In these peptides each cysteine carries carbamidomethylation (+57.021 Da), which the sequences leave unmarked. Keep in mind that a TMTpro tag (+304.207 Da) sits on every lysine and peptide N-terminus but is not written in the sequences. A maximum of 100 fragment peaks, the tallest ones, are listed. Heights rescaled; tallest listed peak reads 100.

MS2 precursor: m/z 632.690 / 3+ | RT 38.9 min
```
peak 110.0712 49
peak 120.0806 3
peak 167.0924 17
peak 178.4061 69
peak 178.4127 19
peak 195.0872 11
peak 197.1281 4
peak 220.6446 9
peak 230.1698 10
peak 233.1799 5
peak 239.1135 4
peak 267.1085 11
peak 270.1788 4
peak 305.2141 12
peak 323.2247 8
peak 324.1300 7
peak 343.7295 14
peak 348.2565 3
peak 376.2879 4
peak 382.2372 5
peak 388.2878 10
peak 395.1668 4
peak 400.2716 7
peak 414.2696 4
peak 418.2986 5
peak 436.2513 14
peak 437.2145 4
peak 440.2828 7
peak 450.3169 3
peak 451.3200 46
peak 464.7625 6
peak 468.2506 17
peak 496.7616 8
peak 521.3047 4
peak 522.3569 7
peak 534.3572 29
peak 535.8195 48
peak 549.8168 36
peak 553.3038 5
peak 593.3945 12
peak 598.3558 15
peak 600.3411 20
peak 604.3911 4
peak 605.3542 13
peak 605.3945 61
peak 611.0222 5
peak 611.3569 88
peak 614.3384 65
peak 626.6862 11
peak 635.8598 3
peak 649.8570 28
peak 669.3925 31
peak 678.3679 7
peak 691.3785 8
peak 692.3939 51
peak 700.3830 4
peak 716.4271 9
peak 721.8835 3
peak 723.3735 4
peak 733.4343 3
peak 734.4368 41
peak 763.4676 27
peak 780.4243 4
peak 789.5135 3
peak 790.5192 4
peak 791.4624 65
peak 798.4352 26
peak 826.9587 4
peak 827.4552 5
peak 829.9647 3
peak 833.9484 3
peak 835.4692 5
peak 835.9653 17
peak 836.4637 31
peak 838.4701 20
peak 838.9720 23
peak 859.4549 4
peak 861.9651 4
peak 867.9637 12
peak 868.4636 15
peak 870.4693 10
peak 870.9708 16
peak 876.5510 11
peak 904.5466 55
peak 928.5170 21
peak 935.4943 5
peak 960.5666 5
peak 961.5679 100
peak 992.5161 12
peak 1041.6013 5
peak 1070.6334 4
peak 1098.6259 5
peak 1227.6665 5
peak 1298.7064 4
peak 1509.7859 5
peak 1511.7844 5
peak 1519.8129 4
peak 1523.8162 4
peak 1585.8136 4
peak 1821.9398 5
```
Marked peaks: 451.3200 -> y1, 598.3558 -> y2, 669.3925 -> y3, 798.4352 -> y4, 935.4943 -> y5, 468.2506 -> y5++, 992.5161 -> y6, 496.7616 -> y6++, 553.3038 -> y7++, 692.3939 -> b3, 791.4624 -> b4, 904.5466 -> b5, 961.5679 -> b6, 1098.6259 -> b7, 549.8168 -> b7++, 1227.6665 -> b8, 614.3384 -> b8++, 1298.7064 -> b9, 649.8570 -> b9++, 723.3735 -> b10++, 534.3572 -> y2-CH4SO, 605.3945 -> y3-CH4SO, 734.4368 -> y4-CH4SO, 780.4243 -> y4-H2O, 436.2513 -> y5-CH4SO++, 928.5170 -> y6-CH4SO, 464.7625 -> y6-CH4SO++, 1041.6013 -> y7-CH4SO, 521.3047 -> y7-CH4SO++, 763.4676 -> a4, 876.5510 -> a5, 1070.6334 -> a7, 611.3569 -> prec-CH4SO+++, 626.6862 -> prec-H2O+++, 167.0924 -> internal GH-CO, 195.0872 -> internal GH, 239.1135 -> internal HE-CO, 267.1085 -> internal HE, 270.1788 -> internal VLG, 324.1300 -> internal GHE, 395.1668 -> internal GHEA, 437.2145 -> internal LGHE, 110.0712 -> imm. H, 305.2141 -> intact tag
Interpretation: Q(-nh3)LYVLGHEAM(ox)K [0.70] or none of these [0.30]
Observed mass: 1895.048 Da

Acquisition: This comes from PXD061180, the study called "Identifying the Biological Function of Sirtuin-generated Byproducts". The sample was prepared from Homo sapiens. Sample details: strain: HCT116; material: cell lysate; extract: soluble fraction after 48-58 °C heat gradient; multiplexed treatments: water control, O-acetyl-ADP-ribose, ADP-ribose, nicotinamide, NAD, AMP (1 mM each). Digest: trypsin. Fragmentation by HCD; spectra measured on Orbitrap Fusion Lumos.